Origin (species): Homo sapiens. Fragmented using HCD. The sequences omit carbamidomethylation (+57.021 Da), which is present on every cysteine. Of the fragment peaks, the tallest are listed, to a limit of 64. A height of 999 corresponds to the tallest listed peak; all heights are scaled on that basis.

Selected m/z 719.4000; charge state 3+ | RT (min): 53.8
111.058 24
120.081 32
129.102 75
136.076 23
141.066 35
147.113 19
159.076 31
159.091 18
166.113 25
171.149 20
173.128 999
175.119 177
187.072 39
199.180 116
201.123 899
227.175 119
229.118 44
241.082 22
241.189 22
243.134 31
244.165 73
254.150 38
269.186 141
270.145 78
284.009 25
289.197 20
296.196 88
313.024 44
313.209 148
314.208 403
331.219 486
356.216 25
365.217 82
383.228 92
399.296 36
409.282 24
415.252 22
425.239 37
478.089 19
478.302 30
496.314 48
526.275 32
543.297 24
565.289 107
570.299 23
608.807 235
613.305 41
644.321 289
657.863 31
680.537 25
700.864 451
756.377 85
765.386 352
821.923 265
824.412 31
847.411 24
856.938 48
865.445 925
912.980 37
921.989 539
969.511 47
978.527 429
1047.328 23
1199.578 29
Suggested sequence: SLLLSLELASGSGQGLSPDRR (confidence 90%)
PTMs: none
Elemental formula: C91H158N28O32
Calculated monoisotopic mass: 2155.1597 Da
Precursor error: +8.6 ppm
Observed mass: 2155.178 Da
Peak labels:
- y1, 175.12
- y2, 331.22
- y2²⁺, 166.11
- y4, 543.30
- y11²⁺, 565.29
- y12²⁺, 608.81
- y13²⁺, 644.32
- y14²⁺, 700.86
- y15²⁺, 765.39
- y16²⁺, 821.92
- y17²⁺, 865.45
- y18²⁺, 921.99
- y19²⁺, 978.53
- b2, 201.12
- b3, 314.21
- y2-H2O, 313.21
- y4-NH3, 526.28
- y5-NH3, 613.31
- y12-NH3, 1199.58
- y15-H2O²⁺, 756.38
- y17-NH3²⁺, 856.94
- y18-H2O²⁺, 912.98
- y19-H2O²⁺, 969.51
- b3-H2O, 296.20
- b4-H2O, 409.28
- b5-H2O, 496.31
- a2, 173.13
- int(AS-H2O), 141.07
- int(AS), 159.08
- int(LL-CO), 199.18
- int(LL), 227.18
- int(LE), 243.13
- int(LEL), 356.22